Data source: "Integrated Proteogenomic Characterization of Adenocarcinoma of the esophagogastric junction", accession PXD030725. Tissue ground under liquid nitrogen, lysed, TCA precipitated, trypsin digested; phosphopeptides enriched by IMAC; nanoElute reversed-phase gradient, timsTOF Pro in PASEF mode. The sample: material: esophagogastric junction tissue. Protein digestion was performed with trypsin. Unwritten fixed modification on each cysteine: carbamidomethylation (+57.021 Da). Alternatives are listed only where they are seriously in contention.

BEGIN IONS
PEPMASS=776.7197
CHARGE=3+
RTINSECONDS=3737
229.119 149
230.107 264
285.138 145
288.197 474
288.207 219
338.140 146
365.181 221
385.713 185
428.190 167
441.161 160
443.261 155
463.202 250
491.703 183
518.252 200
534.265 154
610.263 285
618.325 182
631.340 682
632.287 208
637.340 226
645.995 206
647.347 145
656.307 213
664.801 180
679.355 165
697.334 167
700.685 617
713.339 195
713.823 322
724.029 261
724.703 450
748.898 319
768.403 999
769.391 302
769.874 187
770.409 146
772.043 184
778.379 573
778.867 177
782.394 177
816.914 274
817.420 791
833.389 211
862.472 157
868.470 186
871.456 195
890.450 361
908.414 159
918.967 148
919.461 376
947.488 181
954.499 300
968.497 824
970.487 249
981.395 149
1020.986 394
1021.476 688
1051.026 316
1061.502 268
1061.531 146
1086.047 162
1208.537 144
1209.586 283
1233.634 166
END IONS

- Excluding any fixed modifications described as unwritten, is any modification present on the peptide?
  Modifications to report: none.

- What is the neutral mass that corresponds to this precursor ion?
  2327.137 Da, the result of (m/z minus 1.00728) times 3.

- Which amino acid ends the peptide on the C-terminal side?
  Arginine, R.

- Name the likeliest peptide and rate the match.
  GTAYVGFHGGLWQSVHIDDLR
Reliability: almost certain, 99%
Runners-up: none

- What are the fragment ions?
  768.403 y6, 968.497 y17++, 631.340 y5, 1020.986 b19++, 890.450 y15++, 954.499 y8, 816.914 y14++, 724.029 y19+++, 288.207 y2, 833.389 b8, 518.252 y4, 918.967 y16++